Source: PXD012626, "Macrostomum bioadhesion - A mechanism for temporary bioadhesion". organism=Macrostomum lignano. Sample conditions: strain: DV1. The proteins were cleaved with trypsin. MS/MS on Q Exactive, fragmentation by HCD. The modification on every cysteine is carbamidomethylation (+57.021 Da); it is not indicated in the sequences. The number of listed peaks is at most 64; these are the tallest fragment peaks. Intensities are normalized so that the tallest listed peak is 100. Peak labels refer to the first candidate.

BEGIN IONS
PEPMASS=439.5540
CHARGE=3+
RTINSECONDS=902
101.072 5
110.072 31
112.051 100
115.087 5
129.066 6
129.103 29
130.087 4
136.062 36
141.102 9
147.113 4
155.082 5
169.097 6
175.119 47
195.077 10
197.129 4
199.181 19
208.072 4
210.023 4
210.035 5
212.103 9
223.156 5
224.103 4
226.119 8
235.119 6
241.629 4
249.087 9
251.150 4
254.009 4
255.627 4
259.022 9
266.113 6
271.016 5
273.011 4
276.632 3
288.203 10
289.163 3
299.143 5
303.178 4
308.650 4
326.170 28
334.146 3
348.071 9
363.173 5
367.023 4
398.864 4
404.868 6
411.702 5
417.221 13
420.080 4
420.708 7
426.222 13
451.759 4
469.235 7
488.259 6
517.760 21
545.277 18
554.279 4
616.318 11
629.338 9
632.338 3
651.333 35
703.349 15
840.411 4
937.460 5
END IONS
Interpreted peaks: 175.12 [y1], 110.07 [imm. H], 517.76 [y12^2+], 545.28 [y7], 703.35 [y9], 417.22 [y5], 616.32 [y8], 195.08 [b2-NH3], 212.10 [b2], 420.71 [y10^2+], 469.24 [y11^2+], 488.26 [y6], 266.11 [b3-NH3], 411.70 [y10-H2O^2+], 937.46 [y11], 299.14 [b6-NH3^2+], 840.41 [y10], 303.18 [y3]
Match: NPAPPHSAGAGGGAR, probability 99%
Modified residues: none
Molecular formula: C54H85N21O18
Calculated mass: 1315.6381 Da
Precursor error: +1.5 ppm
Matched intensity: 33%
Bonds covered: 11 of 14
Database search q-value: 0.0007
Residues whose order the peaks leave open: N1-P2, G13-A14